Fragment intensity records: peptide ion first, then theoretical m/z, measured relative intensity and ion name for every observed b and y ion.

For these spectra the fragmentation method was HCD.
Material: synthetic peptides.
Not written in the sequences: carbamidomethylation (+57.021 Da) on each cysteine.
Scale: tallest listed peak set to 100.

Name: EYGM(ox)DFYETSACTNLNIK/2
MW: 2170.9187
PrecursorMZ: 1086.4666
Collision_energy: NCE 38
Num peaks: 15
147.11 42 y1+
260.20 35 y2+
293.11 40 b2+
350.13 35 b3+
374.24 100 y3+
487.32 60 y4+
497.17 9 b4+
601.37 39 y5+
702.41 33 y6+
862.45 42 y7+
933.48 44 y8+
1020.51 46 y9+
1121.56 58 y10+
1250.60 39 y11+
1413.67 16 y12+

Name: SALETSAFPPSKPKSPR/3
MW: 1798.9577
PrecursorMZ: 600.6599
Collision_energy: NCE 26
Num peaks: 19
159.08 13 b2+
175.12 1 y1+
272.16 18 b3+
401.20 10 b4+
448.77 4 y8++
497.30 62 y9++
502.25 5 b5+
570.83 30 y10++
584.35 5 y5+
589.28 2 b6+
606.35 22 y11++
649.86 54 y12++
660.32 2 b7+
700.39 100 y13++
764.91 68 y14++
807.39 2 b8+
821.45 29 y15++
896.53 6 y8+
993.58 11 y9+

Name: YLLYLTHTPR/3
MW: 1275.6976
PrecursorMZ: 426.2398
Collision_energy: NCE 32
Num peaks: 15
175.12 28 y1+
255.64 24 y4++
272.17 27 y2+
277.15 78 b2+
306.17 26 y5++
362.71 26 y6++
373.22 28 y3+
390.24 11 b3+
444.24 45 y7++
500.78 29 y8++
510.28 50 y4+
557.32 8 y9++
611.33 100 y5+
724.41 86 y6+
887.47 43 y7+

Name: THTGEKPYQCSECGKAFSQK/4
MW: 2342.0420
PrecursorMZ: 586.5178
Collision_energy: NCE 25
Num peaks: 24
147.11 5 y1+
239.11 37 b2+
340.16 6 b3+
362.20 1 y3+
383.22 1 y7++
457.72 1 b8++
463.23 5 y8++
526.23 2 b5+
563.92 5 y14+++
571.27 4 y10++
580.31 4 y5+
588.59 1 b15+++
649.63 1 y16+++
651.28 3 y11++
654.32 2 b6+
661.29 2 b17+++
668.64 19 y17+++
702.32 100 y18+++
709.80 3 b12++
715.31 2 y12++
732.99 3 b19+++
789.82 1 b13++
818.33 2 b14++
845.37 5 y14++

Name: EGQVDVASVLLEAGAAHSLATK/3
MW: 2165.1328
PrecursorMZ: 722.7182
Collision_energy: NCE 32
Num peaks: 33
147.11 18 y1+
187.07 5 b2+
248.16 15 y2+
315.13 65 b3+
319.20 15 y3+
414.20 8 b4+
428.24 10 y9++
432.28 10 y4+
463.76 11 y10++
519.31 15 y5+
528.28 8 y11++
529.23 8 b5+
584.82 19 y12++
628.29 3 b6+
641.36 21 y13++
656.37 29 y6+
690.90 10 y14++
699.33 3 b7+
727.41 24 y7+
734.41 23 y15++
769.93 37 y16++
798.45 21 y8+
819.46 15 y17++
855.47 74 y9+
876.98 26 y18++
885.43 3 b9+
926.51 100 y10+
998.52 6 b10+
1055.55 81 y11+
1168.63 55 y12+
1281.72 40 y13+
1380.78 6 y14+
1467.82 8 y15+

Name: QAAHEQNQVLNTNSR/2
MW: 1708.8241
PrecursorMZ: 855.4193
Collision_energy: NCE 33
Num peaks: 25
175.12 15 y1+
200.10 11 b2+
262.15 11 y2+
271.14 11 b3+
376.19 15 y3+
408.20 19 b4+
477.24 24 y4+
537.24 22 b5+
591.28 54 y5+
665.30 11 b6+
704.37 69 y6+
720.35 100 y12++
755.87 37 y13++
779.34 9 b7+
791.39 13 y14++
803.44 43 y7+
907.40 6 b8+
931.50 28 y8+
1006.47 7 b9+
1045.54 56 y9+
1119.55 4 b10+
1173.60 78 y10+
1302.64 81 y11+
1439.70 19 y12+
1510.74 9 y13+

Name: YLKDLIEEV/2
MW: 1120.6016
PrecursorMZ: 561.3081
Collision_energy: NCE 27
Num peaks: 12
118.09 79 y1+
247.13 30 y2+
277.15 27 b2+
376.17 12 y3+
438.25 21 b7++
502.77 31 b8++
633.36 40 b5+
717.37 12 y6+
746.44 66 b6+
845.46 61 y7+
875.49 100 b7+
1004.53 62 b8+

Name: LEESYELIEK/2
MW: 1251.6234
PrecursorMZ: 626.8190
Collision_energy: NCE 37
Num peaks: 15
147.11 22 y1+
243.13 100 b2+
276.16 37 y2+
372.18 9 b3+
389.24 41 y3+
459.21 2 b4+
502.32 36 y4+
622.27 19 b5+
631.37 21 y5+
751.31 5 b6+
794.43 11 y6+
864.40 2 b7+
881.46 17 y7+
1010.50 18 y8+
1139.55 7 y9+

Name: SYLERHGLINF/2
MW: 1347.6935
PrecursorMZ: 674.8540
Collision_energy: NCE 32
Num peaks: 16
166.09 91 y1+
251.10 34 b2+
280.13 31 y2+
364.19 12 b3+
422.21 82 b7++
478.75 100 b8++
535.29 36 b9++
549.81 10 y9++
592.31 59 b10++
649.33 26 b5+
786.39 19 b6+
843.41 17 b7+
956.49 66 b8+
985.52 14 y8+
1069.58 39 b9+
1098.61 36 y9+

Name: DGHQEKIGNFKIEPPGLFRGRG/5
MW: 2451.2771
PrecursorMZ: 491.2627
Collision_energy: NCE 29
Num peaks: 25
310.11 5 b3+
319.52 14 y9+++
348.16 3 b6++
400.23 2 y11+++
404.70 3 b7++
418.88 2 b11+++
430.25 24 y8++
442.93 2 y12+++
456.57 7 b12+++
478.77 100 y9++
499.59 8 b13+++
529.96 3 y14+++
531.94 2 b14+++
543.30 36 y10++
548.97 29 y15+++
563.77 8 b10++
567.22 8 b5+
583.30 3 b16+++
586.67 15 y16+++
599.84 39 y11++
627.81 14 b11++
663.89 3 y12++
684.36 3 b12++
695.31 3 b6+
748.88 2 b13++

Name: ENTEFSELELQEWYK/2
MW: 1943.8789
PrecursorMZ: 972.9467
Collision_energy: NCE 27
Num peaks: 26
147.11 11 y1+
244.09 21 b2+
310.18 25 y2+
345.14 19 b3+
474.18 19 b4+
496.26 31 y3+
621.25 9 b5+
625.30 33 y4+
708.28 2 b6+
753.36 33 y5+
837.33 4 b7+
851.40 1 y13++
866.44 42 y6+
950.41 5 b8+
995.48 61 y7+
1079.45 5 b9+
1108.57 51 y8+
1192.54 4 b10+
1237.61 38 y9+
1320.60 2 b11+
1324.64 100 y10+
1449.64 3 b12+
1471.71 71 y11+
1600.75 19 y12+
1635.72 2 b13+
1701.80 11 y13+

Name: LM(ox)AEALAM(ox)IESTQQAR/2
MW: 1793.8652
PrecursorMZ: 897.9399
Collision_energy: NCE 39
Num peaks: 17
175.12 51 y1+
246.16 17 y2+
261.13 100 b2+
332.16 55 b3+
374.21 17 y3+
461.21 17 b4+
502.27 22 y4+
532.24 13 b5+
603.32 18 y5+
645.33 3 b6+
690.35 71 y6+
716.36 2 b7+
819.40 47 y7+
932.48 43 y8+
1079.52 5 y9+
1150.55 8 y10+
1263.64 2 y11+

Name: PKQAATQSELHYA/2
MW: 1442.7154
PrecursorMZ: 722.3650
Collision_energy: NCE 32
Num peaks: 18
226.15 100 b2+
253.12 21 y2+
354.21 62 b3+
390.18 60 y3+
425.25 19 b4+
496.29 12 b5+
503.26 18 y4+
596.31 38 b11++
597.34 13 b6+
632.30 14 y5+
677.84 22 b12++
719.34 10 y6+
941.47 19 b9+
948.44 25 y8+
1019.48 29 y9+
1054.55 39 b10+
1090.52 49 y10+
1218.57 35 y11+